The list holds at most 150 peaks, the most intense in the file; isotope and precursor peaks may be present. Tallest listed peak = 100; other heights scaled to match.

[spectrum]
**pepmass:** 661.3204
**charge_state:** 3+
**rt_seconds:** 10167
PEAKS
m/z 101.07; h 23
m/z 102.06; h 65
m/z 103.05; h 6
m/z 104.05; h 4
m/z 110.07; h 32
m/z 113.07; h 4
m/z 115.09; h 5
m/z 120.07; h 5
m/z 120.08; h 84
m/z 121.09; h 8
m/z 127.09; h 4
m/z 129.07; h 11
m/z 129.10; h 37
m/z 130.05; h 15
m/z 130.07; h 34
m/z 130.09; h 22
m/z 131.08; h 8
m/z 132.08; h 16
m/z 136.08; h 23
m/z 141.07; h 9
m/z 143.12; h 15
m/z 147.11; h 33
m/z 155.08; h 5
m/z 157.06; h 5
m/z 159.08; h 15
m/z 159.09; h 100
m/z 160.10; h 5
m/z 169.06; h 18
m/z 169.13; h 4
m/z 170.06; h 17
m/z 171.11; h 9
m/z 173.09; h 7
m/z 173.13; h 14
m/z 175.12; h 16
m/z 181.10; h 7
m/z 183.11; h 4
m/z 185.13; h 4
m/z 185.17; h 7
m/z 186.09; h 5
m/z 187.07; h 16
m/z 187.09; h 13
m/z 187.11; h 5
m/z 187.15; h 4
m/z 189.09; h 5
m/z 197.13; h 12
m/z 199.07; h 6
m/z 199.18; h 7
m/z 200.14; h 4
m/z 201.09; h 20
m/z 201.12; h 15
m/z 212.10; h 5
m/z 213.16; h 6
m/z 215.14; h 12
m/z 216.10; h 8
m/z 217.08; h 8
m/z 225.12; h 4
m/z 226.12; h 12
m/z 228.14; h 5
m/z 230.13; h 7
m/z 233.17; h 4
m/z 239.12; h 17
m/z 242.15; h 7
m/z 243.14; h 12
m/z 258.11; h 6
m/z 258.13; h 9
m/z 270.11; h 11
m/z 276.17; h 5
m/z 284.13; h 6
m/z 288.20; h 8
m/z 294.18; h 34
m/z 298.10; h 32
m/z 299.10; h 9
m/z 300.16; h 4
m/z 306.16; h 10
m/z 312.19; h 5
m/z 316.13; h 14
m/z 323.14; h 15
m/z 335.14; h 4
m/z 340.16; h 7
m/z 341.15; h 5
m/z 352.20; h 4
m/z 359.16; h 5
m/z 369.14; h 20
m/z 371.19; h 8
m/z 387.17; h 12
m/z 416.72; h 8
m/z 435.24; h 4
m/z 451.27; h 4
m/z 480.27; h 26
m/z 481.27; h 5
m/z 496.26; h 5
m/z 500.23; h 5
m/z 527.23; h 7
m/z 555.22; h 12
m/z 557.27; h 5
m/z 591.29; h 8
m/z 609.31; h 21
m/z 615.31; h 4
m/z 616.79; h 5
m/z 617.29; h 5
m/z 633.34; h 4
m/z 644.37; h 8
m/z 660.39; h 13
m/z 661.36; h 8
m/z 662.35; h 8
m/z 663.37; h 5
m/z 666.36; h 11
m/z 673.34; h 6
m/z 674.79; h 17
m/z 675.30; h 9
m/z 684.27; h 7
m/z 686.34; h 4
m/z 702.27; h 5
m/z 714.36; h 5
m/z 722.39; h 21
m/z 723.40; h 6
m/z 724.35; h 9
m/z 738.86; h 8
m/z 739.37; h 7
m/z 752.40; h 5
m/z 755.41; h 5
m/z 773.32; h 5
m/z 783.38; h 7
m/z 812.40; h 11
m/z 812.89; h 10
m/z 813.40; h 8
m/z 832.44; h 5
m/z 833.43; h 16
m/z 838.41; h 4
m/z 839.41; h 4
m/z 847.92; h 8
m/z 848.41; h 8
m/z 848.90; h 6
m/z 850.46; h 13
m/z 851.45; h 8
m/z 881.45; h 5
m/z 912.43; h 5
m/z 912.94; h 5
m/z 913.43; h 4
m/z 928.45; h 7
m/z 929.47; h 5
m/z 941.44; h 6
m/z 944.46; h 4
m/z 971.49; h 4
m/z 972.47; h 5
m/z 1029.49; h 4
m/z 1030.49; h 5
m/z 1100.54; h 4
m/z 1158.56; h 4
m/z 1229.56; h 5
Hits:
1. TGEAFMIVTATGDSTFVGR plus a sodium ion in place of a proton (+21.982 Da), site not determined: 0.40
Measured neutral mass: 1980.939 Da
Explained peaks:
- imm(F), 120.08
- imm(E), 102.06
- y1, 175.12
- b2, 159.08
- y15++, 812.40
- b3-H2O, 270.11
- y6, 666.36
- y15++ M+1, 812.89
- b2-H2O, 141.07
- y14++, 738.86
- y16++, 847.92
- a2, 131.08
- imm(F) M+1, 121.09
- y14++ M+1, 739.37
- y13++, 673.34
- y17++, 912.43
- y17++ M+1, 912.94
- b4-H2O, 341.15
- y12++, 616.79
- b4, 359.16
- y16-NH3++, 839.41
- y17++ M+2, 913.43
- imm(M), 104.05

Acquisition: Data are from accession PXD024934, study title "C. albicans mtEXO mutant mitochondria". Species of origin: Candida albicans. Protein cleavage by trypsin. Acquisition details: instrument LTQ Orbitrap Elite, fragmentation HCD.